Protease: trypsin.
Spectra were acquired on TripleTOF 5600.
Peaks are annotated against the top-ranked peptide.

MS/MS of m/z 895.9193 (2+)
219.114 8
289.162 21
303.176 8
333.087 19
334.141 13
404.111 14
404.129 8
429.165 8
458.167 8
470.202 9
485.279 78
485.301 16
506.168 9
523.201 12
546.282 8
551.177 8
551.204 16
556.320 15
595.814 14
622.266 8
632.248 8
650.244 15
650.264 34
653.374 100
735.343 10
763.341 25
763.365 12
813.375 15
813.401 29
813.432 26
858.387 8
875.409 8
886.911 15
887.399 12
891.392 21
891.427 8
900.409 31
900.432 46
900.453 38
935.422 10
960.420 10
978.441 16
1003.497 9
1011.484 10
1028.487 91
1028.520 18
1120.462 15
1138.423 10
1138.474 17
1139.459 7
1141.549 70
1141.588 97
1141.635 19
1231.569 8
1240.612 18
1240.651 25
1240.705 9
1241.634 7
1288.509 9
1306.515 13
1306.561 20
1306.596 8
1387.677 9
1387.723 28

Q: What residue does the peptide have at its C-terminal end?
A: Arginine, i.e. R.

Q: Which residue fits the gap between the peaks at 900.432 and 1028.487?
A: Spacing 128.055 -> glutamine (Q), residue mass 128.059.

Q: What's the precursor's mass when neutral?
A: 1789.824 Da, the result of (m/z minus 1.00728) times 2.

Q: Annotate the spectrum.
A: y2+ +NR (289.162) | y4+ +PV (485.279) | y5+ +A (556.320) | y6+ +P (653.374) | y7+ +C[Carbamidomethyl] (813.401) | y8+ +S (900.432) | y9+ +Q (1028.487) | y10+ +L (1141.588) | y11+ +V (1240.651) | y12+ +F (1387.723) | b3+ +GC[Carbamidomethyl]D (333.087) | b4+ +A (404.129) | b5+ +F (551.204) | b6+ +V (650.264) | b7+ +L (763.341) | b8+ +Q (891.392) | b9+ +S (978.441) | b10+ +C[Carbamidomethyl] (1138.474) | b12+ +PA (1306.561) | y9-NH3+ (1011.484) | y15-H2O++ (858.387) | b6-H2O+ (632.248) | b9-H2O+ (960.420) | b10-H2O+ (1120.462) | b12-H2O+ (1288.509) | a5+ (523.201) | a6+ (622.266) | a7+ (735.343) | p-H2O++ (886.911) | p-NH3++ (887.399) | internal AF (219.114) | internal DAF (334.141) | b10+ isotope (1139.459) | y11+ isotope (1241.634)

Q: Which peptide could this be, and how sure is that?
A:
1) GC[Carbamidomethyl]DAFVLQSC[Carbamidomethyl]PAPVNR (high, 99%)

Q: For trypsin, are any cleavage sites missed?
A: None present.